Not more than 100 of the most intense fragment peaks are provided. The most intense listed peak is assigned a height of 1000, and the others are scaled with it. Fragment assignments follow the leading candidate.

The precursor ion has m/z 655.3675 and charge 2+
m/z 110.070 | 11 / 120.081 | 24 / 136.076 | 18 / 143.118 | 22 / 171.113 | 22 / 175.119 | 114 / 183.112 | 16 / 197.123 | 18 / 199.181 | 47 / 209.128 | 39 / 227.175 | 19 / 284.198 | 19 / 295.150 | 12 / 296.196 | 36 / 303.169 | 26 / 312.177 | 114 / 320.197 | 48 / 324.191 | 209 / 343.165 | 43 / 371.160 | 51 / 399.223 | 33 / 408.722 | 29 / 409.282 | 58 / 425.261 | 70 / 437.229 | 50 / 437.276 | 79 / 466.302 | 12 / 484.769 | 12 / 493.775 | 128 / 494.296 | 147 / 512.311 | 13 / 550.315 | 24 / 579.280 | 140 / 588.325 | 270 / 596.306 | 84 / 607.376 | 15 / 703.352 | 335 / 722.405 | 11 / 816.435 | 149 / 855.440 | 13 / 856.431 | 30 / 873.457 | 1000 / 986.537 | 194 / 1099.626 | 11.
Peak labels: imm H at 110.07, imm Y at 136.08, internal LG-CO at 143.12, internal LG at 171.11, y1 at 175.12, a2 at 183.11, internal LL-CO at 199.18, internal LL at 227.18, internal LLG at 284.20, y2-NH3 at 295.15, a3 at 296.20, y2 at 312.18, b3 at 324.19, internal LGLD at 399.22, y6(2+) at 408.72, a4 at 409.28, y3 at 425.26, y7(2+) at 437.23, b4 at 437.28, a5 at 466.30, y8-H2O(2+) at 484.77, y8(2+) at 493.78, b5 at 494.30, y9(2+) at 550.32, y4 at 588.33, b6 at 607.38, y5 at 703.35, b7 at 722.41, y6 at 816.44, y7-H2O at 855.44, y7-NH3 at 856.43, y7 at 873.46, y8 at 986.54, y9 at 1099.63
Putative peptide: (pyro)-QVLLGLDYLHR - confident
PTMs: cyclisation to pyroglutamate on the N-terminus
Matched intensity: 87%
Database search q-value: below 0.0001
Source protein: non-specific serine/threonine protein kinase (SMACR_01589, A0A8S8ZWW1)
Location: 162-172
Neutral mass: 1308.720 Da
Order not shown by the fragments: Q1-V2

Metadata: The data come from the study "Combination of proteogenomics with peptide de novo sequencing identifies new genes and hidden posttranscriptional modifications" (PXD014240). Taxon: Sordaria macrospora. Experimental condition: strain: R19027 (wild type); genotype: wild type; genome: PRJNA391581; material: mycelium; time: 7 days; medium: BMM liquid medium; method: trypsin digestion, pH 8. The digest was prepared with trypsin.